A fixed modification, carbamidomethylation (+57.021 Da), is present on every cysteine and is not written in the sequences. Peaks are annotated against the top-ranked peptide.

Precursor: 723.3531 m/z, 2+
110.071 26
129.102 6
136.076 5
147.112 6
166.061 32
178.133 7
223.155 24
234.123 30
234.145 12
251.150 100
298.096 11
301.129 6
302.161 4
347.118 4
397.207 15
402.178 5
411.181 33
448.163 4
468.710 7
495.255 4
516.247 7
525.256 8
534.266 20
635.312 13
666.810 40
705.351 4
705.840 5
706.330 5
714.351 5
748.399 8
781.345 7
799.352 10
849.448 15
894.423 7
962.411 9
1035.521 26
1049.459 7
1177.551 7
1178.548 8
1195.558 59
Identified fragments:
251.150: b2
1195.558: y9
666.810: y10++
411.181: b3
110.071: imm(H)
1035.521: y8
223.155: a2
534.266: y4
849.448: y7
397.207: y3
635.312: y5
234.145: y2
298.096: int. HC
748.399: y6
525.256: b8++
1178.548: y9-NH3
894.423: b7-H2O
1177.551: y9-H2O
129.102: y1-H2O
301.129: int. HY
147.112: y1
402.178: int. THY
136.076: imm(Y)
714.351: p-H2O++
347.118: int. CW
448.163: int. CWT
Possible sequences:
  LHCWTLTHYSK, firm
Mods: only the fixed ones; Calculated monoisotopic mass: 1444.6922 Da; Matched intensity: 77%; Observed mass: 1444.692 Da; Residues whose order the peaks leave open: none

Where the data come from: Sample conditions: run type: standard. The peptide ions were fragmented by HCD. No biological sample was used; the peptides were synthesised.